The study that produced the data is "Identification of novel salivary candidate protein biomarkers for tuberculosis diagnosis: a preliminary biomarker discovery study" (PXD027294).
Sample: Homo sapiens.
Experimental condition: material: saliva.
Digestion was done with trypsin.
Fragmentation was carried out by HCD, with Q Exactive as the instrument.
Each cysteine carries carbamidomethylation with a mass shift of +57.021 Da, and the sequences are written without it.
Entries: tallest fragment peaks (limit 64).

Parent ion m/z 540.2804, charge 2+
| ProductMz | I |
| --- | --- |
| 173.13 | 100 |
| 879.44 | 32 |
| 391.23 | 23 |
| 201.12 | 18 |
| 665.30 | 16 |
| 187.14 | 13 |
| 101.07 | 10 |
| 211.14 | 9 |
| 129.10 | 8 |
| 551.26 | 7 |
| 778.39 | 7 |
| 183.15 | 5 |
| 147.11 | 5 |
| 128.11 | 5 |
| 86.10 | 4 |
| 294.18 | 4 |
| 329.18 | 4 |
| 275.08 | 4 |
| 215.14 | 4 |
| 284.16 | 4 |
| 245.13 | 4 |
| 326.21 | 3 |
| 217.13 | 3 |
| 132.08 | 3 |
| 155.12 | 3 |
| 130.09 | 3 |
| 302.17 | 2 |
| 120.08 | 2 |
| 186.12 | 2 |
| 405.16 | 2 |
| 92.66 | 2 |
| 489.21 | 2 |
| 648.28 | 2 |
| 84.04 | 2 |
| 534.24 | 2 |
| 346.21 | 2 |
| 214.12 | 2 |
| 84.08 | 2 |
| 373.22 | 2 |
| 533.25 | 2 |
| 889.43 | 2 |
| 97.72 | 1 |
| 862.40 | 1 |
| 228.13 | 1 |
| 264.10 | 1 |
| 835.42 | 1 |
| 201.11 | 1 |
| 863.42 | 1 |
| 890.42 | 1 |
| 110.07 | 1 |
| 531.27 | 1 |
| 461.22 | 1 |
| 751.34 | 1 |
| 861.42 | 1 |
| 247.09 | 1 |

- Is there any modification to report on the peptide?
  No modification to report.

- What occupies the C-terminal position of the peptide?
  Lysine, symbol K.

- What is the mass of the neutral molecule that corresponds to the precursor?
  Result 1078.546 Da; calc: (m/z − 1.00728) × 2.

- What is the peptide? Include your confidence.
  TVTINCPFK
Estimated confidence: 0.99

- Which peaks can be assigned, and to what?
  84.08: immonium K-NH3
86.10: immonium L/I
120.08: immonium F
129.10: y1-H2O
130.09: y1-NH3
147.11: y1
173.13: a2
187.14: int(TI-CO)
201.12: b2
215.14: int(TI)
217.13: int(PF-CO)
228.13: int(IN)
245.13: int(PF)
247.09: int(NC-CO)
275.08: int(NC)
284.16: b3-H2O
294.18: y2
302.17: b3
329.18: int(TIN)
373.22: y3-H2O
391.23: y3
405.16: int(CPF)
489.21: int(TINC)
531.27: prec-H2O²⁺
533.25: y4-H2O
534.24: y4-NH3
551.26: y4
648.28: y5-NH3
665.30: y5
778.39: y6
861.42: y7-H2O
862.40: y7-NH3
879.44: y7

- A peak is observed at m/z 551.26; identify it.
  The annotation at m/z 551.26 is y4, which stands for the last 4 residues (CPFK), charge 1+.